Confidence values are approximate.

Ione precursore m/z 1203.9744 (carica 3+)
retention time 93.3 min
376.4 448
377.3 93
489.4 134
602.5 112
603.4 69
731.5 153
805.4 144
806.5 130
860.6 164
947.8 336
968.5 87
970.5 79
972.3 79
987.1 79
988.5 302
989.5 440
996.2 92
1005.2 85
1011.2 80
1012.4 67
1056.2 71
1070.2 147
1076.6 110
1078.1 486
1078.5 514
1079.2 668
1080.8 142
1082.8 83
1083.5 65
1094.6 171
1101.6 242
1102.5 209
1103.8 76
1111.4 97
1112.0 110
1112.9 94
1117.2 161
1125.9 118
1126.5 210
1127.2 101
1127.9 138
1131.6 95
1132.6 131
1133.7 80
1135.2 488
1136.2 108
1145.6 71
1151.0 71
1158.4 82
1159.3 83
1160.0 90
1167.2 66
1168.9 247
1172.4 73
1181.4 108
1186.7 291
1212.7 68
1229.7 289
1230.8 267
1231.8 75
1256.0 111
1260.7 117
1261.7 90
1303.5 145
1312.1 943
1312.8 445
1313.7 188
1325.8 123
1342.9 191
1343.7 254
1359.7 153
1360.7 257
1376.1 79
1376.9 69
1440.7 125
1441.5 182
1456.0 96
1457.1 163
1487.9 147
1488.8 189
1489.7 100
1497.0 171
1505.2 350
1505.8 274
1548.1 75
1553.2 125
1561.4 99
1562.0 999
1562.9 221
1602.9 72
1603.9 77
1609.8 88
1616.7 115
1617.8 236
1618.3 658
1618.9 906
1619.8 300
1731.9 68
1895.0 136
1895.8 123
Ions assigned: 1312.1 b20++, 1618.3 b25++, 1078.1 b16++, 376.4 y1, 1505.2 b23++, 947.8 b14++, 988.5 y6, 1229.7 y8, 1230.8 y8 isotope, 1101.6 y7, 1102.5 y7 isotope, 1342.9 y9, 860.6 y5, 1117.2 y16-H2O++, 731.5 y4, 1359.7 b10, 1487.9 b11, 805.4 b5, 489.4 y2, 1440.7 b22++, 1325.8 y9-NH3, 1260.7 b9, 1616.7 b12, 602.5 y3, 1561.4 b24++, 1456.0 y10, 1131.6 b8, 377.3 y1 isotope, 1261.7 b9 isotope, 970.5 y6-H2O, 1376.1 b21++, 1603.9 y11 isotope, 1602.9 y11, 1212.7 y8-NH3
Hits:
1) (+229.16)-TLM(+15.99)VDPTQEVQENYNFLLQLQEELLK(+229.16) (99%)
Mods: a TMT 6/10/11-plex tag on the N-terminus, oxidation on M3 and a TMT 6/10/11-plex tag on K26
Elemental formula: C156[13C]8H263N35[15N]2O51S
Calculated mass: 3608.9053 Da
Precursor mass error: -1.1 ppm
Matched intensity: 38%
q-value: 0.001
Precursor neutral mass: 3608.901 Da

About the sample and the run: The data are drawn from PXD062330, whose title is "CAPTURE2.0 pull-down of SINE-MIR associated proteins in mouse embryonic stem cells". The analysed material came from Mus musculus. Experimental condition: strain: embryonic stem cells; material: cells; extract: CAPTURE2.0 biotin pull-down (biotinylated dCas9 with MIR-targeting sgRNAs). Protein digestion was performed with trypsin. Spectra from Orbitrap Eclipse, fragmentation method CID. Expect fragment mass errors of up to 0.5 m/z.